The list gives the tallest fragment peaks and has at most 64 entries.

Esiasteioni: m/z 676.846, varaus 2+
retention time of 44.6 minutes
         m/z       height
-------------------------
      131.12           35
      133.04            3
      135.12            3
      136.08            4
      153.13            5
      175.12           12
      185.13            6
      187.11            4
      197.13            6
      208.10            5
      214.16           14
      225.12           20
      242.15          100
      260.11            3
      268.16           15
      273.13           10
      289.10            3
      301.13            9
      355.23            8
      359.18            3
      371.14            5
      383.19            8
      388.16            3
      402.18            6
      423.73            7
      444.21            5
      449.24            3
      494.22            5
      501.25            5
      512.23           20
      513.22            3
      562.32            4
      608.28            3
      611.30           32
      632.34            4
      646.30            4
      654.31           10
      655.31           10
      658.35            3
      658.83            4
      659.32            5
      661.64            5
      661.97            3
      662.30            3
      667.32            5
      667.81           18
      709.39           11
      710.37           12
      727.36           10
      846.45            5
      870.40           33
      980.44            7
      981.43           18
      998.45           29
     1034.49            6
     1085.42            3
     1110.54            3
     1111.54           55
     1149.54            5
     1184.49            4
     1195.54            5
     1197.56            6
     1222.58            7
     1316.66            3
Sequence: LQIQC[Carbamidomethyl]VVEDDK[Label:13C(6)]
ID confidence: high, 99%
Could also be: none
PTMs: carbamidomethylation on C5 and a heavy SILAC label on K11; Elemental formula: C50[13C]6H95N15O21S; Calculated mass: 1351.6749 Da; Backbone bonds with an ion: 9 of 10; Measured neutral mass: 1351.677 Da; Residues whose order the peaks leave open: L1-Q2
Annotation: 133.04 is imm. C(cam), 135.12 is y1-H2O+, 153.13 is y1+, 214.16 is a2+, 225.12 is b2-NH3+, 242.15 is b2+, 260.11 is C[Carbamidomethyl]V internal, 268.16 is y2+, 289.10 is QC[Carbamidomethyl] internal, 355.23 is b3+, 359.18 is C[Carbamidomethyl]VV internal, 383.19 is y3+, 388.16 is QC[Carbamidomethyl]V internal, 402.18 is IQC[Carbamidomethyl] internal, 494.22 is y4-H2O+, 501.25 is IQC[Carbamidomethyl]V internal, 512.23 is y4+, 611.30 is y5+, 710.37 is y6+, 870.40 is y7+, 980.44 is y8-H2O+, 981.43 is y8-NH3+, 998.45 is y8+, 1111.54 is y9+, 1222.58 is y10-NH3+

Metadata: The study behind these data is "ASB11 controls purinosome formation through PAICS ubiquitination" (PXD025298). The biological material was derived from Homo sapiens. The study asks how the E3 ligase adaptor ASB11 controls purinosome formation through ubiquitination of the purine synthesis enzyme PAICS. Cells overexpressing ASB11 (heavy SILAC) or an empty vector (light SILAC) were treated with MG132 and mixed, and ubiquitinated peptides were enriched to map ASB11 substrates. Experimental condition: material: kidney cells; treatment: proteasome inhibitor MG132; dose: 1 mM; time: 16 hours; medium: SILAC DMEM with 10% dialyzed fetal bovine serum; extract: K-ε-GG ubiquitin remnant peptide enrichment; method: SILAC (heavy Arg10/Lys6 vs light), Orbitrap Elite; silac mix: ASB11 overexpression (heavy) vs empty vector (light). The protease used was trypsin. Peptide fragmentation: HCD.